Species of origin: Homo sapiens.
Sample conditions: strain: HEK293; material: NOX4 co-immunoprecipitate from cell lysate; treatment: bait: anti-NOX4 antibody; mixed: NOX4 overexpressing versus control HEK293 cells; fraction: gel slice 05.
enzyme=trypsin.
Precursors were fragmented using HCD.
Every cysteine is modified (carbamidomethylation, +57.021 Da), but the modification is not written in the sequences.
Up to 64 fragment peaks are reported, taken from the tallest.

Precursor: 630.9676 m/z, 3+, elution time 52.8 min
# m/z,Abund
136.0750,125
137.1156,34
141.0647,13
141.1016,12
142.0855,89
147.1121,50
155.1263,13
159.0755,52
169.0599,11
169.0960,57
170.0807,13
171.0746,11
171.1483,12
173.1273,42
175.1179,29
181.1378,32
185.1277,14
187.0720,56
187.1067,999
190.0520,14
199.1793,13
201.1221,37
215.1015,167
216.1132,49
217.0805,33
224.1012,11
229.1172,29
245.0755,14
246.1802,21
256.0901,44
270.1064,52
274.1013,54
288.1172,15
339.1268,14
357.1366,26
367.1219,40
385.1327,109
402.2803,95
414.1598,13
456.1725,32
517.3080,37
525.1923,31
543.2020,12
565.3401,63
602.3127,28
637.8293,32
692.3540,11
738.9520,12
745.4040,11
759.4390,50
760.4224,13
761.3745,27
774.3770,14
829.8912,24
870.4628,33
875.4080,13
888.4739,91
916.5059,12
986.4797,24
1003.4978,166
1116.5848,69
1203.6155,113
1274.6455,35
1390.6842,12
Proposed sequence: DVQ(deam)GTDASLDEELDRVK
Assignment confidence: confident
PTMs: deamidation on Q3
Chemical formula: C77H127N21O34
Precursor error: -2.4 ppm
Species: Homo sapiens
Stretches of unproven order: D1-V2, G4-D6, E12-L13
Fragment ions:
141.0647  internal GT-H2O
147.1121  y1+
159.0755  internal GT
173.1273  internal SL-CO
187.0720  internal Q(deam)G
187.1067  a2+
201.1221  internal SL
215.1015  b2+
217.0805  internal TD
229.1172  internal VQ(deam)
245.0755  internal DE
246.1802  y2+
256.0901  internal GTD-H2O
270.1064  internal Q(deam)GT-H2O
274.1013  internal GTD
288.1172  internal Q(deam)GT
402.2803  y3+
517.3080  y4+
602.3127  y10++
637.8293  y11++
759.4390  y6+
774.3770  y14++
829.8912  y15-H2O++
870.4628  y7-H2O+
888.4739  y7+
986.4797  y8-NH3+
1003.4978  y8+
1116.5848  y9+
1203.6155  y10+
1274.6455  y11+